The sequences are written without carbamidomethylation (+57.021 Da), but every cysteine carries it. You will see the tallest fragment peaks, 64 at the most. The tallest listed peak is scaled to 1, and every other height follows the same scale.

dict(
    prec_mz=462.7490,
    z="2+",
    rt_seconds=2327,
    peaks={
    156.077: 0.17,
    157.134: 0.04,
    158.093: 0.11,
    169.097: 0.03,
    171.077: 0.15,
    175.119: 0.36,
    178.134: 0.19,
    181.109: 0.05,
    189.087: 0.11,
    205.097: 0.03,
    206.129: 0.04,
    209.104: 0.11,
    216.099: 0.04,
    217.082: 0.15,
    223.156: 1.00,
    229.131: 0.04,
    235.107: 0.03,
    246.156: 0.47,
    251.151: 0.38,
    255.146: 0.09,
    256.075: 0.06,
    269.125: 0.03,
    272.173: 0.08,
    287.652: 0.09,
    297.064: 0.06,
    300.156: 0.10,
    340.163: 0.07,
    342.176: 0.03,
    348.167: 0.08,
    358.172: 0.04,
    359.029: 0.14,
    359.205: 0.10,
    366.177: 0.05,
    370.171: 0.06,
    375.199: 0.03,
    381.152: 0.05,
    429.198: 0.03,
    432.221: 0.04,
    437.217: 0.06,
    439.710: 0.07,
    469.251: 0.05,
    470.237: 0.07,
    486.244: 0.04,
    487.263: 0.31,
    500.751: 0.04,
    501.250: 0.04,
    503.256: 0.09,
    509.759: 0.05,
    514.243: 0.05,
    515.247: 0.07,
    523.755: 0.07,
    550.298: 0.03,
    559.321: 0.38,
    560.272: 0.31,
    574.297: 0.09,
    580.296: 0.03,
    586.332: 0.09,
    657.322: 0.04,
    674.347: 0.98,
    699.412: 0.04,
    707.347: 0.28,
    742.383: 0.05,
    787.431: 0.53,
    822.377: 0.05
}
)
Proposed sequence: HIDAIEAR
How sure: 0.99
Chemical formula: C39H65N13O13
Theoretical neutral mass: 923.4825 Da
Error: +1.0 ppm
Cleavages seen: 7 of 7
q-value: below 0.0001
Protein match: Transcriptional regulator, LysR family (SPO3240, Q5LNG5)
Position in protein: 36-43
Precursor neutral mass: 923.483 Da
Fragment annotation: [(175.119, "y1+"), (246.156, "y2+"), (375.199, "y3+"), (559.321, "y5+"), (674.347, "y6+"), (787.431, "y7+"), (251.151, "b2+"), (366.177, "b3+"), (437.217, "b4+"), (550.298, "b5+"), (158.093, "y1-NH3+"), (229.131, "y2-NH3+"), (358.172, "y3-NH3+"), (657.322, "y6-NH3+"), (348.167, "b3-H2O+"), (223.156, "a2+"), (300.156, "internal IDA"), (429.198, "internal DAIE")]
Probably co-isolated: TDFGAQER/2 at m/z 462.21, with b2+ 217.082, y3+ 432.221, y4+ 503.256, y6+ 707.347, y7+ 822.377

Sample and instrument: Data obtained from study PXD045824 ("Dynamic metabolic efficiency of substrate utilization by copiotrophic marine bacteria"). Organisms in this study: Alteromonas macleodii and Ruegeria pomeroyi DSS-3. Recorded for this sample: strain: DSS-3; material: cells; medium: acetate. The sample was digested using trypsin. The mass spectrometer was Orbitrap Fusion.